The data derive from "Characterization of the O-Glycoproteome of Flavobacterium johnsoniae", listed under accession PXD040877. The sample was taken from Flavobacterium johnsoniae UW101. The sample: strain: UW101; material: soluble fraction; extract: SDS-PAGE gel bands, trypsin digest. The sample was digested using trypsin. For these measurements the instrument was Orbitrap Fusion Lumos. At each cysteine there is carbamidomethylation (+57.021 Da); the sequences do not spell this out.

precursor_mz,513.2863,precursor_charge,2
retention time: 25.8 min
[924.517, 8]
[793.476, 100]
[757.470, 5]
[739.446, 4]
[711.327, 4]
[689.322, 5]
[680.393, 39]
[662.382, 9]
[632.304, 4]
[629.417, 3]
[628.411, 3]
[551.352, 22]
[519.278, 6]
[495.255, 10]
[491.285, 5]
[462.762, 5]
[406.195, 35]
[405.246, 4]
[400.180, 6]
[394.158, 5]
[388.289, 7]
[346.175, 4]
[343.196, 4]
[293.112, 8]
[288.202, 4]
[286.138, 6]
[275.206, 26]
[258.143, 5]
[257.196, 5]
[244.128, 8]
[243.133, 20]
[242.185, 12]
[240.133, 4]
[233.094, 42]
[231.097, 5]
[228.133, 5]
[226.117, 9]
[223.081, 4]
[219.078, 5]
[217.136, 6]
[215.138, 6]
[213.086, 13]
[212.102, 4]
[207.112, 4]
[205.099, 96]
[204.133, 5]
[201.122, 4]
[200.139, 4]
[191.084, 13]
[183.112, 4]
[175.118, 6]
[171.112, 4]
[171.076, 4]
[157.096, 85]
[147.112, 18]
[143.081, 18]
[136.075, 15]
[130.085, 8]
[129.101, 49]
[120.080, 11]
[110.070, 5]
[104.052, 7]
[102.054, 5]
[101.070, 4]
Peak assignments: imm E 102.05, imm M 104.05, y1-H2O 129.10, y1-NH3 130.09, imm Y 136.08, y1 147.11, a2 205.10, internal IE-CO 215.14, b2 233.09, internal LK 242.19, internal IE 243.13, y2-H2O 257.20, y2 275.21, internal EY 293.11, b3 346.18, y3 388.29, internal YLK 405.25, internal IEY 406.20, y7^2 462.76, internal IEYL 519.28, y4 551.35, y5-H2O 662.38, y5 680.39, y6 793.48, y7 924.52
Assignment: TMIEYLKK
Certainty: 99%
Other contenders: nothing close
Elemental formula: C47H80N10O13S
Precursor mass error: -4.5 ppm
Intensity explained: 64%
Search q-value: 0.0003